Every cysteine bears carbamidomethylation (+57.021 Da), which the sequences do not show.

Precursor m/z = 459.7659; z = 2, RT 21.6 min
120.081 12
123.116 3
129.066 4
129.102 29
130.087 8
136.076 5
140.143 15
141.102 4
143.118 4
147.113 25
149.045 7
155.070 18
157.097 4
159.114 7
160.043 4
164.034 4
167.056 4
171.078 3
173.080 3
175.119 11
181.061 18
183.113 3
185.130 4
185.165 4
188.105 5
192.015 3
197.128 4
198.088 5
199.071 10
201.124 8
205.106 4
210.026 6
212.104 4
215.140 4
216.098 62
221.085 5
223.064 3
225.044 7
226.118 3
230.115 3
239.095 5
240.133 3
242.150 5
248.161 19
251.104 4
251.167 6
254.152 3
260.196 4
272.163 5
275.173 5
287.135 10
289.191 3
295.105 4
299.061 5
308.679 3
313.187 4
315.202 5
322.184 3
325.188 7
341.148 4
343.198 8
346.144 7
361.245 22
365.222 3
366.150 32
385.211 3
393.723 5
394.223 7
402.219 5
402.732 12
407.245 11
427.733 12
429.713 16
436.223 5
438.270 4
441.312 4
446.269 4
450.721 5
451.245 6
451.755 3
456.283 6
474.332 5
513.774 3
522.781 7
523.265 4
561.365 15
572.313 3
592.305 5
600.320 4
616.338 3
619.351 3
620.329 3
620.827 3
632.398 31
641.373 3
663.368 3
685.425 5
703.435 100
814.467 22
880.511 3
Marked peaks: 129.102 [y1-H2O], 130.087 [y1-NH3], 147.113 [y1], 183.113 [int. SI-H2O], 188.105 [a2], 197.128 [int. LT-H2O], 198.088 [b2-H2O], 199.071 [b2-NH3], 201.124 [int. SI], 212.104 [int. AAS-H2O], 215.140 [int. LT], 216.098 [b2], 230.115 [int. AAS], 248.161 [y2], 254.152 [int. ASI-H2O], 272.163 [int. ASI], 287.135 [b3], 341.148 [b4-NH3], 343.198 [int. AASI], 361.245 [y3], 407.245 [y8-H2O^2+], 474.332 [y4], 561.365 [y5], 632.398 [y6], 685.425 [y7-H2O], 703.435 [y7], 814.467 [y8-NH3]
Proposed sequence: SQAASILTK - 99%
Modified residues: none
Elemental formula: C39H71N11O14
Mass error: -1.0 ppm
Matched intensity: 51%
Bonds covered: 7 of 8
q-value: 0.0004
Residues the ladder does not order: S1-Q2

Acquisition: Biological source: Homo sapiens. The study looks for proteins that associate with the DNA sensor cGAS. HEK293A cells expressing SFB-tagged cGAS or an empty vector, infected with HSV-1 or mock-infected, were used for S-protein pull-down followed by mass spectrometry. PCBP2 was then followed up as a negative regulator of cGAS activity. Experimental condition: strain: HEK293A; material: cell lysate immunoprecipitate; extract: S-protein agarose pull-down, SDS-PAGE gel slices, trypsin digest. Digestion: trypsin. Instrument used: LTQ Orbitrap Elite. Fragmentation used: HCD.